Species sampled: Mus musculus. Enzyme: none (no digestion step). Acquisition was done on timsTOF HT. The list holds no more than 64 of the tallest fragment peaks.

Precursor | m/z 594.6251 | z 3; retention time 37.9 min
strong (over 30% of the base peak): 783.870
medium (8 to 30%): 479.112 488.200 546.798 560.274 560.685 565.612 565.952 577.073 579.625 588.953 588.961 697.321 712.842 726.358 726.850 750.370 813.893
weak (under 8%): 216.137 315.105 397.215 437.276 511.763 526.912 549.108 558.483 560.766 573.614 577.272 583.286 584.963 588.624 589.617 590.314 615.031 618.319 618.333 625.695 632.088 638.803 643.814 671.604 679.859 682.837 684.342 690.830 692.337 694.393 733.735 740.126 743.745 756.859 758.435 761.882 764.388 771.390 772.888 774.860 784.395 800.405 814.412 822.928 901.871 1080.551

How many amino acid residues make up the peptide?
Length: 15 residues.

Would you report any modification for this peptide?
None.

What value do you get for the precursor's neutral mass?
With 1.00728 as the proton mass, (m/z − 1.00728) × 3 = 1780.853 Da.

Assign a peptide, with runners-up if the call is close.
{"SKDSEGSWFRSLFVH": "near certain"}

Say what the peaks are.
[(216.137, "b2"), (565.612, "y14³⁺"), (588.624, "prec-H2O³⁺"), (588.953, "prec-NH3³⁺"), (588.961, "prec-H2O³⁺ 13C"), (618.319, "y10²⁺"), (682.837, "y11²⁺"), (690.830, "b12²⁺"), (726.358, "y12²⁺"), (758.435, "y6"), (774.860, "y13-H2O²⁺"), (783.870, "y13²⁺"), (813.893, "b14²⁺")]